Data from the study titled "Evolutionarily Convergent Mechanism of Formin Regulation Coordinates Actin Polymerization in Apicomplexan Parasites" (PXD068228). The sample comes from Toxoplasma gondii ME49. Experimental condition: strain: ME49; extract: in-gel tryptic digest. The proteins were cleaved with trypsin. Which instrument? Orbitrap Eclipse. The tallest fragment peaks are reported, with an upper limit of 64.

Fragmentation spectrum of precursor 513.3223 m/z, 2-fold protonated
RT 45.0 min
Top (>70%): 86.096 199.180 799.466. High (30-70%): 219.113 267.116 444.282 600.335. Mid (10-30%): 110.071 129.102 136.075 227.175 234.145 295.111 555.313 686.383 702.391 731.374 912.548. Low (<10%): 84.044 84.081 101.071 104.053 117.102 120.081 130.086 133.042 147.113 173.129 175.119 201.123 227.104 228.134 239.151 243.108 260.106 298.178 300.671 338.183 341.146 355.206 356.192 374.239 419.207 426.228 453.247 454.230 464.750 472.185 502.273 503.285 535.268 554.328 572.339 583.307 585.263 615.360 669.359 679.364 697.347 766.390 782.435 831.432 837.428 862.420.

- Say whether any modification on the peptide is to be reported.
  No, nothing to report.

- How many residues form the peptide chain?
  9 residues.

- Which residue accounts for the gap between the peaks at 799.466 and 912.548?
  Spacing 113.082 -> leucine or isoleucine (L/I), residue mass 113.084.

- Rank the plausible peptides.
  IILNQPLSK (very high)

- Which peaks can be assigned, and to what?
  * 147.11 = y1
* 234.15 = y2
* 444.28 = y4
* 572.34 = y5
* 686.38 = y6
* 799.47 = y7
* 912.55 = y8
* 227.18 = b2
* 129.10 = y1-H2O
* 130.09 = y1-NH3
* 554.33 = y5-H2O
* 555.31 = y5-NH3
* 669.36 = y6-NH3
* 782.44 = y7-NH3
* 199.18 = a2
* 173.13 = internal-LS-CO
* 201.12 = internal-LS
* 228.13 = internal-LN
* 243.11 = internal-NQ
* 298.18 = internal-PLS
* 356.19 = internal-LNQ
* 453.25 = internal-LNQP
* 84.04 = immonium Q-NH3
* 84.08 = immonium K-NH3
* 86.10 = immonium L/I
* 101.07 = immonium Q
Probable co-eluting peptide: YMMPENLK (2+, m/z 513.24): b2 295.11, y3 374.24, y4 503.29, y5 600.34, y6 731.37, y7 862.42